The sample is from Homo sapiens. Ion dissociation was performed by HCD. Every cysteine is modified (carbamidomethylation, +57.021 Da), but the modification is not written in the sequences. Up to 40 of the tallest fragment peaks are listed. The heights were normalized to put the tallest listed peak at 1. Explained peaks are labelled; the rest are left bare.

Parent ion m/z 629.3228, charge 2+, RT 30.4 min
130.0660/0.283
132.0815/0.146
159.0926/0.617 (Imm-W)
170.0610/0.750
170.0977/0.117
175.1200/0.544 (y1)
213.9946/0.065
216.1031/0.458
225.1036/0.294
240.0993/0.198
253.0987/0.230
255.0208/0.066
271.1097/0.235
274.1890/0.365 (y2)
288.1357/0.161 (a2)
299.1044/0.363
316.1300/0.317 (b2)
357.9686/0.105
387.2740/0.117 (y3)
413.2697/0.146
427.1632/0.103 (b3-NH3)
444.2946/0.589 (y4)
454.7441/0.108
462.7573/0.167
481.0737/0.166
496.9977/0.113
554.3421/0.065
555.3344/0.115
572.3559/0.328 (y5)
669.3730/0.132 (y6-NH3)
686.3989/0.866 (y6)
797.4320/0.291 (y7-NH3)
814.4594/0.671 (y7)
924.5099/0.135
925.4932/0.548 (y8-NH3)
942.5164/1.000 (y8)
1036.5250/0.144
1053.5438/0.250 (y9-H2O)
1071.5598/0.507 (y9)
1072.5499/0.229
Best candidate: WEQQNQGLVR (confident, 99%)
Modifications: none | Matched intensity: 61% | Observed mass: 1256.631 Da